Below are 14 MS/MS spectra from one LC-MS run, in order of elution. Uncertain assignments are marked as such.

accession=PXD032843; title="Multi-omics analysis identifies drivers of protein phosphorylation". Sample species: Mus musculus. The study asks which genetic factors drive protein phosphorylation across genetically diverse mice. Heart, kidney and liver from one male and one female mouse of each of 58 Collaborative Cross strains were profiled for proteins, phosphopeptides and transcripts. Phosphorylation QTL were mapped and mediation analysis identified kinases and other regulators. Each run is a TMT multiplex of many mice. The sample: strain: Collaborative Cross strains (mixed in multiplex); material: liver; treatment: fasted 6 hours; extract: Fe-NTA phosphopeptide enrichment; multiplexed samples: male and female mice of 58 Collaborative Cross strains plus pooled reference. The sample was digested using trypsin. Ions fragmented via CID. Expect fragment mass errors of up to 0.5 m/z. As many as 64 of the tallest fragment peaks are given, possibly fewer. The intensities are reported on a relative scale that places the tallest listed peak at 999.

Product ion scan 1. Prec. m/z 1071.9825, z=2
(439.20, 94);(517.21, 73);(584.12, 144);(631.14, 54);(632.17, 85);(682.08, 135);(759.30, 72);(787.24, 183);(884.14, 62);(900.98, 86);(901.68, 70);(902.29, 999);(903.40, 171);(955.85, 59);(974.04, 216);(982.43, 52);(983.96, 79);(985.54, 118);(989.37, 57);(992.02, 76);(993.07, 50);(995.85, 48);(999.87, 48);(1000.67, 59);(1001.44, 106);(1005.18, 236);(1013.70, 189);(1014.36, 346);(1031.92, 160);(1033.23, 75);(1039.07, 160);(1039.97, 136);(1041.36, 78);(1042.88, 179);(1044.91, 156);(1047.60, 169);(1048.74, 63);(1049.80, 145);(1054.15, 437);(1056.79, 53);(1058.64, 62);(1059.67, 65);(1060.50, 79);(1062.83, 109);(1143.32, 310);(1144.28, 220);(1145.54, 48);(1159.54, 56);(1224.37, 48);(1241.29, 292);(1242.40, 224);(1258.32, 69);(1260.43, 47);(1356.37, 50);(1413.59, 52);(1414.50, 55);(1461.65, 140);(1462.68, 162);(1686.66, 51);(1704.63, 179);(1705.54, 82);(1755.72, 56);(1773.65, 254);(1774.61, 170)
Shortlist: no reliable match

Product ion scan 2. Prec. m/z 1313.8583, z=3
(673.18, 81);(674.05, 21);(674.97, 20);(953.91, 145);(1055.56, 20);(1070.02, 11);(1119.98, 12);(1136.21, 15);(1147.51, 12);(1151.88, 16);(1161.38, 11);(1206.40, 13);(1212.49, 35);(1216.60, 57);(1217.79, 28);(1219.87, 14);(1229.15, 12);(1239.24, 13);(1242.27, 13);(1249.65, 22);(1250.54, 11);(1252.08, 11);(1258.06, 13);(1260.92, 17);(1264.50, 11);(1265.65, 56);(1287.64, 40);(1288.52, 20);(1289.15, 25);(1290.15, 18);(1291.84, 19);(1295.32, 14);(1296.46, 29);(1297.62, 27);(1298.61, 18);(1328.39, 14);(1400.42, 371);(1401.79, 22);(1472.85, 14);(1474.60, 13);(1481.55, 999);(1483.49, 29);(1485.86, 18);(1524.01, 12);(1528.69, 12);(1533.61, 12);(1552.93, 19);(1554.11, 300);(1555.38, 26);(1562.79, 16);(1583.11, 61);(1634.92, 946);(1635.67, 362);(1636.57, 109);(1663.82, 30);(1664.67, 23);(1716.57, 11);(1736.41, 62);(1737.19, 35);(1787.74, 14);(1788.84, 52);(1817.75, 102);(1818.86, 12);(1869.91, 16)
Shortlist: no reliable match

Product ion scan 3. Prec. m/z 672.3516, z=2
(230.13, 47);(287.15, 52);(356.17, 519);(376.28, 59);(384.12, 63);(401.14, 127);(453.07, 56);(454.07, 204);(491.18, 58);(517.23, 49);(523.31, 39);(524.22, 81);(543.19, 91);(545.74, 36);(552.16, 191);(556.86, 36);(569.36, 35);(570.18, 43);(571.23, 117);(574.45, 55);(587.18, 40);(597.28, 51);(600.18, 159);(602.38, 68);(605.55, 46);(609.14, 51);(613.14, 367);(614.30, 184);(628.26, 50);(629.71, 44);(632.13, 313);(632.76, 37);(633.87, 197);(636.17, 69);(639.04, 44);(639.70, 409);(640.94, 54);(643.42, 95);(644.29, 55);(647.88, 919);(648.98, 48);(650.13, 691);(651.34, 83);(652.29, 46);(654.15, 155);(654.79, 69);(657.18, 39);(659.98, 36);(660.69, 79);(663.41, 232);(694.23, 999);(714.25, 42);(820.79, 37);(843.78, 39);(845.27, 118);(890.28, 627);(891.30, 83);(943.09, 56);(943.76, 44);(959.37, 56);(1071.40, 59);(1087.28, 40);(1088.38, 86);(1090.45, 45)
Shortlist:
1. (tmt)-GS(ph)PVPPVPER [good, 85%]
PTMs: a TMT 6/10/11-plex tag on the N-terminus and phosphorylation on S2
Peaks accounted for:
| m/z | ion |
|---|---|
| 356.17 | b_2-H3PO4 |
| 384.12 | y_3-NH3 |
| 401.14 | y_3 |
| 453.07 | b_3-H3PO4 |
| 454.07 | b_2 |
| 552.16 | b_4-H3PO4 |
| 597.28 | y_5 |
| 632.13 | b_4-H2O |
| 650.13 | b_4 |
| 663.41 | p-H2O++ |
| 694.23 | y_6 |
| 845.27 | b_7-H3PO4 |
| 890.28 | y_8 |
| 891.30 | y_8 isotope |
| 959.37 | y_9-H3PO4 |
| 1071.40 | b_9-H3PO4 |

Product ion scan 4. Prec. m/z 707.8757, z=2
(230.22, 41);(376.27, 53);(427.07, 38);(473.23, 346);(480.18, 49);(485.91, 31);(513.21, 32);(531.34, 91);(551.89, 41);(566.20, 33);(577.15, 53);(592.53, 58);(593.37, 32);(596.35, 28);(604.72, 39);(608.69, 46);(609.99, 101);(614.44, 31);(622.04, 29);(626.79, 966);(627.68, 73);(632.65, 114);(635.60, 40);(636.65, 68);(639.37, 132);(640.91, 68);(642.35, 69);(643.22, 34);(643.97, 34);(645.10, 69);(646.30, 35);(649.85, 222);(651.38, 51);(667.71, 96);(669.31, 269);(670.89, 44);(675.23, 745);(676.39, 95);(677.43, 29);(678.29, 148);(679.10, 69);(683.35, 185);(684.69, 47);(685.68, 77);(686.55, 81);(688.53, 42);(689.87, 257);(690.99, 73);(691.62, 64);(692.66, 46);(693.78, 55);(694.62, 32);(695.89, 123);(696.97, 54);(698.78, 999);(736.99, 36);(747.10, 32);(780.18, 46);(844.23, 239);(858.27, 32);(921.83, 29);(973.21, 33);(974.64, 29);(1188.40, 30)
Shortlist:
1. (tmt)-M(ox)ISTPS(ph)PK(tmt) [speculative, 35%]
Peaks accounted for:
| m/z | ion |
|---|---|
| 376.27 | y_1 |
| 473.23 | y_2 |
| 639.37 | y_4-H3PO4 |
| 678.29 | b_4 |
| 679.10 | b_4 isotope |
| 698.78 | p-H2O++ |
| 844.23 | b_6-H3PO4 |

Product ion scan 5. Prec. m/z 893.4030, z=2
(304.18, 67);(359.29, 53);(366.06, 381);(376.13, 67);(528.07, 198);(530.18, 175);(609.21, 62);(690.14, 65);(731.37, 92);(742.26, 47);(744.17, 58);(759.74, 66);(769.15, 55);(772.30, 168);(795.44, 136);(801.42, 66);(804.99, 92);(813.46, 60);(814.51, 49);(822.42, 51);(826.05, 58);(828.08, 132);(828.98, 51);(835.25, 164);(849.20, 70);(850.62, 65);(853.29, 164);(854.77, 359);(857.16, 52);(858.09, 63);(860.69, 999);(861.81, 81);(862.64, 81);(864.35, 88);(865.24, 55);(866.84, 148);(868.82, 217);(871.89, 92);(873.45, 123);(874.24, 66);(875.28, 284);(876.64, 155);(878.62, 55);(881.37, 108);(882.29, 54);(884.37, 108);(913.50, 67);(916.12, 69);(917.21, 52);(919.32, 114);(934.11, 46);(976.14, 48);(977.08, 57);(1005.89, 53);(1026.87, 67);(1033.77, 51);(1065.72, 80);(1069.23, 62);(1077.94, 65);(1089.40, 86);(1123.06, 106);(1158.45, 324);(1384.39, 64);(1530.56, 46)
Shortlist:
1. (tmt)-ESYYFGLS(ph)PEER [good, 85%]
PTMs: a TMT 6/10/11-plex tag on the N-terminus and phosphorylation on S8
Peaks accounted for:
| m/z | ion |
|---|---|
| 304.18 | y_2 |
| 359.29 | b_1 |
| 530.18 | y_4 |
| 609.21 | b_3 |
| 744.17 | a_4 |
| 769.15 | y_7-H3PO4 |
| 772.30 | b_4 |
| 849.20 | y_7-H2O |
| 884.37 | p-H2O++ |
| 919.32 | b_5 |
| 1089.40 | b_7 |
| 1158.45 | b_8-H3PO4 |
| 1384.39 | b_10-H3PO4 |

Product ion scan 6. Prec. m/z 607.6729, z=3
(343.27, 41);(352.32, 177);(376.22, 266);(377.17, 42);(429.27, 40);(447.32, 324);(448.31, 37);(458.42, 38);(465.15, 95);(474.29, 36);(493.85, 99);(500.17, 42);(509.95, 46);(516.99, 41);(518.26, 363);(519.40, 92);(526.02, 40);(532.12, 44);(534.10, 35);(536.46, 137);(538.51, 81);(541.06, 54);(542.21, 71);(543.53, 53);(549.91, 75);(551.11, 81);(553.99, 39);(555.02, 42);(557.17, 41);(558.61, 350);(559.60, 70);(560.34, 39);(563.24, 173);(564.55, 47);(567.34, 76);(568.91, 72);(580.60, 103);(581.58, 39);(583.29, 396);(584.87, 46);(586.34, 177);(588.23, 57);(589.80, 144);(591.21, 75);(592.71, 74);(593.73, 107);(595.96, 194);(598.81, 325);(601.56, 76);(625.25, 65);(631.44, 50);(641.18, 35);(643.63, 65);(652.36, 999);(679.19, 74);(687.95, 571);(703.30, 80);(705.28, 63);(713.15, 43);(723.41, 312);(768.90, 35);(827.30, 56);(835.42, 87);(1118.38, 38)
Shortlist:
1. (tmt)-LPMGM(ox)TAENLAAK(tmt) [tentative, 55%]
2. (tmt)-LPM(ox)GMTAENLAAK(tmt) [speculative, 35%]
Peaks accounted for (top candidate):
| m/z | ion |
|---|---|
| 343.27 | b_1 |
| 376.22 | y_1 |
| 377.17 | y_1 isotope |
| 447.32 | y_2 |
| 448.31 | y_2 isotope |
| 465.15 | b_7-H2O++ or y_7-NH3++ |
| 474.29 | b_7++ |
| 518.26 | y_3 |
| 519.40 | y_3 isotope |
| 538.51 | b_8++ |
| 595.96 | b_9++ |
| 631.44 | y_4 |
| 652.36 | b_10++ |
| 687.95 | b_11++ |
| 723.41 | b_12++ |

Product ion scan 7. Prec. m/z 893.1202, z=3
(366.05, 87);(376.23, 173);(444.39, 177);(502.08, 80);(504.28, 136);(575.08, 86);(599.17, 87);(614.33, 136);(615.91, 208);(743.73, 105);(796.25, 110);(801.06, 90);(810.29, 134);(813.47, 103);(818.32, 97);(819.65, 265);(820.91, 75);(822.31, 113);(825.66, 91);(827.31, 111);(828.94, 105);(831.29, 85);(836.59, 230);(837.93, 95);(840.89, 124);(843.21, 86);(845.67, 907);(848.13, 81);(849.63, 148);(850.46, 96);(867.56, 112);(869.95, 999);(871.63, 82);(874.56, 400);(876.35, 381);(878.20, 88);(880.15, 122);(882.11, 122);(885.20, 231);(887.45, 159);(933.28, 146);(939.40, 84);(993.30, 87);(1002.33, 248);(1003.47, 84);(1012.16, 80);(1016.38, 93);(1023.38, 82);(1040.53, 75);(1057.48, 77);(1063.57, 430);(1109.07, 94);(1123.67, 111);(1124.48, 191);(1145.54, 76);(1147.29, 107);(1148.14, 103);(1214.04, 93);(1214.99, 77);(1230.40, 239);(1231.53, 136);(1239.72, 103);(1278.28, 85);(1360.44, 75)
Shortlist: unidentified

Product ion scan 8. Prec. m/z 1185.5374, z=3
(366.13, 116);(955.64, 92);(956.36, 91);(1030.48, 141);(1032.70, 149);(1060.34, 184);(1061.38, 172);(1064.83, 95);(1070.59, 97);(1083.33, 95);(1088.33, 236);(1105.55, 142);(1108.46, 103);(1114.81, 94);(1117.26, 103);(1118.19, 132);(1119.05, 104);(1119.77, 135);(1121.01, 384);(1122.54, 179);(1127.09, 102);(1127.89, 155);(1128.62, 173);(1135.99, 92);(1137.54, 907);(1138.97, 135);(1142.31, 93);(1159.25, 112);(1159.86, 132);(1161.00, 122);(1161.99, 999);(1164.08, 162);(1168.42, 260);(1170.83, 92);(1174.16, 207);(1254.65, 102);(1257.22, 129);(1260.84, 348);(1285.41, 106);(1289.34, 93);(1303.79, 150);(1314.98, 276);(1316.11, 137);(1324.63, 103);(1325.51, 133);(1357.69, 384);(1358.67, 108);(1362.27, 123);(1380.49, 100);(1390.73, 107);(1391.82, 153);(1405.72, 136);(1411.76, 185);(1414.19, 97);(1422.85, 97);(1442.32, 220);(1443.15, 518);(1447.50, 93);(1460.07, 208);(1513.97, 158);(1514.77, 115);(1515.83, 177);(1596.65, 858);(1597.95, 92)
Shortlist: no confident match

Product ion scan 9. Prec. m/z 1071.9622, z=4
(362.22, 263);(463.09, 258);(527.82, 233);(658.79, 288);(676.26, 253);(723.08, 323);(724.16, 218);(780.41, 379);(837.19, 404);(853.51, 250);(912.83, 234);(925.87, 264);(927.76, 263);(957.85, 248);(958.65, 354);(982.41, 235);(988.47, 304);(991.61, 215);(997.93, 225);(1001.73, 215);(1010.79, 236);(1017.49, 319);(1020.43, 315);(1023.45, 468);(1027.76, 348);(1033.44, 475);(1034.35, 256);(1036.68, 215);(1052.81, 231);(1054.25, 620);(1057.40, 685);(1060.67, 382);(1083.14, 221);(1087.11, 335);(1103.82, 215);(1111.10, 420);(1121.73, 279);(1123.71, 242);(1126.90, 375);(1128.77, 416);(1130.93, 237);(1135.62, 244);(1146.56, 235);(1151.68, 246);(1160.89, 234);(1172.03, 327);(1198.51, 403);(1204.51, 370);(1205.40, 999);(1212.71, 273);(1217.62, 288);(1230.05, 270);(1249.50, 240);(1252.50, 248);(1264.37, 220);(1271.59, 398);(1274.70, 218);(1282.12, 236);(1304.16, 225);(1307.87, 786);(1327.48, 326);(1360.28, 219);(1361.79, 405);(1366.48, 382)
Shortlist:
1. (ac)-SGFDNLNS(ph)GFYQTSYSIDEQSQQSYDYGGSGGPYSK(tmt) [speculative, 20%]
2. (ac)-S(ph)GFDNLNSGFYQTSYSIDEQSQQSYDYGGSGGPYSK(tmt) [speculative, 5%]
3. (ac)-SGFDNLNSGFYQTS(ph)YSIDEQSQQSYDYGGSGGPYSK(tmt) [speculative, 5%]
4. (ac)-SGFDNLNSGFYQTSYS(ph)IDEQSQQSYDYGGSGGPYSK(tmt) [speculative, 5%]
Peaks accounted for (top candidate):
| m/z | ion |
|---|---|
| 362.22 | y_4++ |
| 463.09 | y_2 |
| 658.79 | y_11++ |
| 676.26 | b_6 |
| 723.08 | y_4 |
| 780.41 | y_5 |
| 837.19 | y_6 |
| 1010.79 | b_18-H3PO4++ |
| 1198.51 | y_20++ |
| 1360.28 | b_23++ |
| 1366.48 | y_23++ |

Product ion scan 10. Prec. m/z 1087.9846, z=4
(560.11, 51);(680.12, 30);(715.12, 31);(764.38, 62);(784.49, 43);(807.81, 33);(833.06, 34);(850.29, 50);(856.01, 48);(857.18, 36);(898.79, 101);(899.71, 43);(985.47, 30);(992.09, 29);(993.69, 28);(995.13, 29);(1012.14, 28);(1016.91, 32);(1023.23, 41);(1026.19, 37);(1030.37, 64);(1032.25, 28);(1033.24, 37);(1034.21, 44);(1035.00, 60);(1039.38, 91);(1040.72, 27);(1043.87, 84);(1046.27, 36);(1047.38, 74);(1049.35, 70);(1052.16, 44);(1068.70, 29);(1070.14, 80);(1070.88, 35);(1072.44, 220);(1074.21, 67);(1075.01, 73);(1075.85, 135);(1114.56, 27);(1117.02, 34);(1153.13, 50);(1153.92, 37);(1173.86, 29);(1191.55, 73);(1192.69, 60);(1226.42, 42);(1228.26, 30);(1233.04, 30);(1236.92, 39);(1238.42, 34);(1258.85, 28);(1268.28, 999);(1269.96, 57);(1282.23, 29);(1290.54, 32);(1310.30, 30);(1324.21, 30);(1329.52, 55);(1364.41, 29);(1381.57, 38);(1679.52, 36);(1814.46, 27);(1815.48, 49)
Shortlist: no reliable match

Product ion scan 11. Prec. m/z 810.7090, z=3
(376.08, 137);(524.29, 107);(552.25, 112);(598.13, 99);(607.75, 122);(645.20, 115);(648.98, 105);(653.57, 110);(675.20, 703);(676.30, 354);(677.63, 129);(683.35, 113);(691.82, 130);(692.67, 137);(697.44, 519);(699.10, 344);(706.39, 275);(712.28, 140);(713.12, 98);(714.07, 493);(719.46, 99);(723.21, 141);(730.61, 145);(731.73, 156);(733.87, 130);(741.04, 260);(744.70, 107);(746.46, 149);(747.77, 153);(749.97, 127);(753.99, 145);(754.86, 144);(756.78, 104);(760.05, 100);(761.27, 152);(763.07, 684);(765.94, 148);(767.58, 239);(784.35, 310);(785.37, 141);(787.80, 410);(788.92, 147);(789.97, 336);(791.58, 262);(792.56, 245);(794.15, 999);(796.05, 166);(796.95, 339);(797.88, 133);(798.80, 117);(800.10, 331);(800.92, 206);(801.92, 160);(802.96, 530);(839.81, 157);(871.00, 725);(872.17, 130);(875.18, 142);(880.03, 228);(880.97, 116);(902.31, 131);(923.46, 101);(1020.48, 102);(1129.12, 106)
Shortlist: unassigned

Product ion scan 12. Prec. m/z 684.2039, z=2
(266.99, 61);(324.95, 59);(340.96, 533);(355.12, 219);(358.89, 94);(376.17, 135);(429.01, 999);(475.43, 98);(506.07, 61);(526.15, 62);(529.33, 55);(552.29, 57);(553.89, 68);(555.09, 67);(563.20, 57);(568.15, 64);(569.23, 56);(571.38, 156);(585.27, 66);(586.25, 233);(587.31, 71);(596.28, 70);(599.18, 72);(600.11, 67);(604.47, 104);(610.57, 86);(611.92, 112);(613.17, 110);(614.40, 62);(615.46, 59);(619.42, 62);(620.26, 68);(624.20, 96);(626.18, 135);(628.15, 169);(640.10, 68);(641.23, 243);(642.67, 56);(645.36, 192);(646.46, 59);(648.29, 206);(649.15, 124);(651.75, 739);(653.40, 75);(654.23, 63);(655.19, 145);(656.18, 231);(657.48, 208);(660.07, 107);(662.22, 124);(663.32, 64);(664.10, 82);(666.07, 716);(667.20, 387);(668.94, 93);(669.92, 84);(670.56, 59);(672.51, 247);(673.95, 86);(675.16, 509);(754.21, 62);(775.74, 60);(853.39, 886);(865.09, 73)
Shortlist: not identified

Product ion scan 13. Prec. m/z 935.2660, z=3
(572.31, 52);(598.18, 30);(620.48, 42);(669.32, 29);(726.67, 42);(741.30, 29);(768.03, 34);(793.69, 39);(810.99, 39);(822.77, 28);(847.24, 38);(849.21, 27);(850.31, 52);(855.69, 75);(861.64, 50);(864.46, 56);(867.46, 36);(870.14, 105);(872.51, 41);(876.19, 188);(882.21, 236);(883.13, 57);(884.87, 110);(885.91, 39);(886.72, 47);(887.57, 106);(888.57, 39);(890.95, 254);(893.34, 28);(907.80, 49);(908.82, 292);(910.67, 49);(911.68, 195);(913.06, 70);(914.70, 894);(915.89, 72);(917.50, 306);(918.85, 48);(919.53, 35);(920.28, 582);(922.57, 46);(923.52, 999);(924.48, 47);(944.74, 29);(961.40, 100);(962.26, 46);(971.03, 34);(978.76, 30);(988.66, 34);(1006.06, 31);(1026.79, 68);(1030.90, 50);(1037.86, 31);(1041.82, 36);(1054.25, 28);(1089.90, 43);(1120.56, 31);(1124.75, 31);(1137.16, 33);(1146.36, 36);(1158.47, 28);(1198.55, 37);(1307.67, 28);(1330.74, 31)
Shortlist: unknown

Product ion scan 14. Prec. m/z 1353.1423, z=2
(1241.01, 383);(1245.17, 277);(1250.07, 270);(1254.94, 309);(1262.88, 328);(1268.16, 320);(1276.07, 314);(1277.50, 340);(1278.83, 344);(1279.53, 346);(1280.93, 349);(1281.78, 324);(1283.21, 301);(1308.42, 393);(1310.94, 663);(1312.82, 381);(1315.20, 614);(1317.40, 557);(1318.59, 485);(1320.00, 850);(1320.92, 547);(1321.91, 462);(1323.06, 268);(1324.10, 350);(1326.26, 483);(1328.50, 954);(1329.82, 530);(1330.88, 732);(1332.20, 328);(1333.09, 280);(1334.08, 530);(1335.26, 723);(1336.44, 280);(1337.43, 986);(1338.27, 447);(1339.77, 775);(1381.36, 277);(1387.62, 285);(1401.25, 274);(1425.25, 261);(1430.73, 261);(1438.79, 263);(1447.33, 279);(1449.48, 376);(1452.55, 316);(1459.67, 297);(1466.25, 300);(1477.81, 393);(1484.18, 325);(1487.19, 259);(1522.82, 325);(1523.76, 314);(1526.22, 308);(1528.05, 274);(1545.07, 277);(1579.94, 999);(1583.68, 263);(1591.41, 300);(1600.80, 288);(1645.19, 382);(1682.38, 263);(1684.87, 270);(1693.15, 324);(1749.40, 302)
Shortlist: no reliable match